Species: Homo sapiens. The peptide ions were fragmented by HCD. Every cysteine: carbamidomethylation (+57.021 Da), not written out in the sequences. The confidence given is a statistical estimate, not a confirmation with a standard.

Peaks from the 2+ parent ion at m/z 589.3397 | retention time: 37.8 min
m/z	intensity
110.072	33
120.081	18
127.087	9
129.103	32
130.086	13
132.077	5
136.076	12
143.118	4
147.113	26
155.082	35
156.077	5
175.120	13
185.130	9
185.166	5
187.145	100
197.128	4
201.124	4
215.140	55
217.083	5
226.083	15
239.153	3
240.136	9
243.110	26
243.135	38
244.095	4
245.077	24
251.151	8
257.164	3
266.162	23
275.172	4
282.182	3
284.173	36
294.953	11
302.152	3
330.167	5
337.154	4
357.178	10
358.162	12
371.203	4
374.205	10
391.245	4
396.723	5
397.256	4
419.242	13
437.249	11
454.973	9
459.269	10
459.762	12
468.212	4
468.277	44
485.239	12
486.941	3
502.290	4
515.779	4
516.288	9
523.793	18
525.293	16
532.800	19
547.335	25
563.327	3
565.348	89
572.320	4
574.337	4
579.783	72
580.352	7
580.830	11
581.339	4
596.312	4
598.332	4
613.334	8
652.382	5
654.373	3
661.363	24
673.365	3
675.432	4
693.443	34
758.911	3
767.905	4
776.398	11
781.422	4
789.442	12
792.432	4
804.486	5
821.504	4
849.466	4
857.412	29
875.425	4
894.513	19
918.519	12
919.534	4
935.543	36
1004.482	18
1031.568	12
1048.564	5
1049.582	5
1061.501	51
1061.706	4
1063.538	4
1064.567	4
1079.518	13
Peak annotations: 110.072 = H immonium | 129.103 = y(1)-H2O+ | 130.086 = y(1)-NH3+ | 147.113 = y(1)+ | 185.130 = internal-AL | 215.140 = a(2)+ | 226.083 = internal-EN-H2O | 243.110 = internal-NQ | 243.135 = b(2)+ | 244.095 = internal-EN | 251.151 = internal-LH | 257.164 = internal-QK | 266.162 = y(2)-H2O+ | 282.182 = internal-PAL | 284.173 = y(2)+ | 357.178 = b(3)+ | 371.203 = internal-NQK | 397.256 = y(3)+ | 419.242 = internal-PALH | 459.762 = y(8)-NH3++ | 468.212 = b(4)-NH3+ | 468.277 = y(8)++ | 485.239 = b(4)+ | 516.288 = b(9)++ | 523.793 = y(9)-H2O++ | 532.800 = y(9)++ | 565.348 = y(5)+ | 580.830 = precursor-NH3++ | 596.312 = b(5)-NH3+ | 613.334 = b(5)+ | 693.443 = y(6)+ | 781.422 = b(7)+ | 821.504 = y(7)+ | 894.513 = b(8)+ | 918.519 = y(8)-NH3+ | 935.543 = y(8)+ | 1031.568 = b(9)+
Sequence: LENQKPALHK [near certain]
PTMs: none; Formula: C52H88N16O15; Monoisotopic mass: 1176.6615 Da; Precursor error: +2.8 ppm; Cleavages seen: 8 of 9